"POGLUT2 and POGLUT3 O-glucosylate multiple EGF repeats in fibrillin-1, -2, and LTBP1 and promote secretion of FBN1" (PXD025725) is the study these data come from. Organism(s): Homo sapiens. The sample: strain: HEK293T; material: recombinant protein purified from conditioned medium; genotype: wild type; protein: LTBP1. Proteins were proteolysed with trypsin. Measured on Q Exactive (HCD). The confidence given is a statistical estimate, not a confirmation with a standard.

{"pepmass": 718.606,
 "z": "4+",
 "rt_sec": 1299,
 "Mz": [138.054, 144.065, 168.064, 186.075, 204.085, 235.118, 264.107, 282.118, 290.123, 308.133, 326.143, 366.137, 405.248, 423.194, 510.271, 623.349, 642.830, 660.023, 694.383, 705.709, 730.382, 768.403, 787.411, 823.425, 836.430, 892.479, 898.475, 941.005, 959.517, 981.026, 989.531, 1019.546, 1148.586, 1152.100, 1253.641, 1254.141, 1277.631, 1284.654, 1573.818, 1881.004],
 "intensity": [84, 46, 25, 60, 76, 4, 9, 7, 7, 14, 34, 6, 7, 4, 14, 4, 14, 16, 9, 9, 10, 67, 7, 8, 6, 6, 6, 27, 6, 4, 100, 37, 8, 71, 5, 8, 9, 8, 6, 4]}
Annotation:
623.349	y5
694.383	y6
823.425	y7
1019.546	y9
1148.586	y10
1277.631	y11
1573.818	y14
787.411	y14(2+)
892.479	y16(2+)
1881.004	y17
941.005	y17(2+)
989.531	y18(2+)
660.023	y18(3+)
705.709	y19(3+)
326.143	b3
423.194	b4
730.382	b7
898.475	b9
1284.654	b12
642.830	b12(2+)
981.026	y18-NH3(2+)
308.133	b3-H2O
138.054	ox HexNAc fragment
144.065	ox HexNAc fragment
168.064	ox HexNAc-2H2O
186.075	ox HexNAc-H2O
204.085	ox HexNAc
366.137	ox HexHexNAc
768.403	Y0(3+)
1152.100	Y0(2+)
1253.641	Y1(2+)
235.118	int HP
405.248	int PPPL
1254.141	Y1(2+) M+1
Best candidate: STHPPPLPAKEEPVEALTFSR with O-linked sugar of composition HexNAc2Hex1 (+568.212 Da) (unlocalised) (prob. 90%)